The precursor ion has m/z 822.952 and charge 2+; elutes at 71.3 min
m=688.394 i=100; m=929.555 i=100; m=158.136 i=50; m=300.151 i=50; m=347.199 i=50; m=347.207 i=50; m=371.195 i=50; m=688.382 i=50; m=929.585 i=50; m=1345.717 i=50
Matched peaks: y6 at 688.394, b3 at 300.151, y3 at 347.207, b4 at 371.195, y8 at 929.585, y12 at 1345.717
Sequence: DALAETDKIVLETAR (prob. 90%)
Formula: C70H121N19O26; Calculated mass: 1643.8730 Da; Matched intensity: 58%; Bonds covered: 5 of 14; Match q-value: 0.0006; From protein: H(+)-transporting two-sector ATPase (CHLRE_10g461050v5, A8I164); Residues: 493-507; Taxon: Chlamydomonas reinhardtii; Precursor neutral mass: 1643.889 Da

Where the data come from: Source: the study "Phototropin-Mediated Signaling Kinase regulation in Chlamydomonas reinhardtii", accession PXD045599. Taxonomy: Chlamydomonas reinhardtii. Protein cleavage by trypsin. Data acquired on TripleTOF 5600.